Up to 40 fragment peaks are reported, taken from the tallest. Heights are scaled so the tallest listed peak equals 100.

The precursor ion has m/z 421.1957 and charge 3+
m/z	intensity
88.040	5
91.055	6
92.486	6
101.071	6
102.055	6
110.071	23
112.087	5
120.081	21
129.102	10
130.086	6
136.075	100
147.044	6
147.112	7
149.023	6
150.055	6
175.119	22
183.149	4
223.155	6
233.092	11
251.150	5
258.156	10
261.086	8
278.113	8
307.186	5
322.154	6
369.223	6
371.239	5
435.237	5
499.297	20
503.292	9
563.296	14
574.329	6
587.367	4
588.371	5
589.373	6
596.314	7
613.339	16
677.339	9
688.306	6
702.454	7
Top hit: NC(+57.02)EHFATNLR [probable, 90%]
PTMs: carbamidomethylation on C2 | Monoisotopic mass: 1260.5670 Da | Error: -1.3 ppm | Explained intensity: 21% | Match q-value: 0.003 | Protein's organism: Sparus aurata | Neutral mass: 1260.565 Da
Peak labels: 102.055 (imm(E)), 110.071 (imm(H)), 112.087 (imm(R-NH3)), 120.081 (imm(F)), 175.119 (y1), 503.292 (y4), 574.329 (y5)

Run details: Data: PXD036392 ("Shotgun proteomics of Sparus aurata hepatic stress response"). The biological source of the sample is Sparus aurata. Experimental condition: material: liver; trial: hypoxia; time: 48 h. The protein sample was treated with trypsin for digestion. Spectra from Q Exactive.